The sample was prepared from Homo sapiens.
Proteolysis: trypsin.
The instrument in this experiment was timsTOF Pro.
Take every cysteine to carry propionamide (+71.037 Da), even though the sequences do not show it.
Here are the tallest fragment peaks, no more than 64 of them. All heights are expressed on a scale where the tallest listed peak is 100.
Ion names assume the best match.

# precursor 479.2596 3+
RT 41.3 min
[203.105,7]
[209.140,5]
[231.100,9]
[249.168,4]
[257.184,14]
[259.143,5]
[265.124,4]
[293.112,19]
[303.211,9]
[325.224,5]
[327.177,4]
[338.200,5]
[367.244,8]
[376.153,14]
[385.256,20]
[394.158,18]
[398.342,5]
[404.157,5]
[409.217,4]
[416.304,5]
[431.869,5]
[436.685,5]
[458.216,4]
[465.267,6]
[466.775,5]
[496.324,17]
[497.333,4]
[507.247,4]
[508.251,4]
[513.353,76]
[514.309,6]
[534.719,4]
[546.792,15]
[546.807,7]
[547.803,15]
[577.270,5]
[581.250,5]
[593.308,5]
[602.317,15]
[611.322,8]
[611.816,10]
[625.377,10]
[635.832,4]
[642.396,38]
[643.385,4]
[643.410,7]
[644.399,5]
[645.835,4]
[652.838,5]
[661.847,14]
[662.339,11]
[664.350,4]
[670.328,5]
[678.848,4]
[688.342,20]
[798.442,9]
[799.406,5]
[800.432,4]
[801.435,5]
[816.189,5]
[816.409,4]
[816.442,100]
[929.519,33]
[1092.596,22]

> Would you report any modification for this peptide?
The answer is no.

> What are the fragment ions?
int TE-CO	203.105
int TE	231.100
int EY	293.112
y2	303.211
int PLR	367.244
y3	416.304
y7^2	465.267
y4-NH3	496.324
b4	507.247
y4	513.353
y8^2	546.792
b5-H2O	602.317
y9^2	611.322
y5-NH3	625.377
y5	642.396
y10-H2O^2	652.838
y10^2	661.847
y6-H2O	798.442
y6-NH3	799.406
y6	816.442
y7	929.519
y8	1092.596

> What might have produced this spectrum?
{"ITEYLCEPLRK": "99%"}

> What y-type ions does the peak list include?
y2, y3, y4, y5, y6, y7, y8, y9 and y10.

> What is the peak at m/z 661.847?
The annotation at m/z 661.847 is y10^2, which stands for the last 10 residues (TEYLCEPLRK), charge 2+.

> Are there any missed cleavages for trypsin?
Yes, 1: after R10.

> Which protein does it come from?
AP-1 complex subunit beta-1 (AP1B1, Q10567), residues 118 to 128 (other genes whose proteins hold it: 1).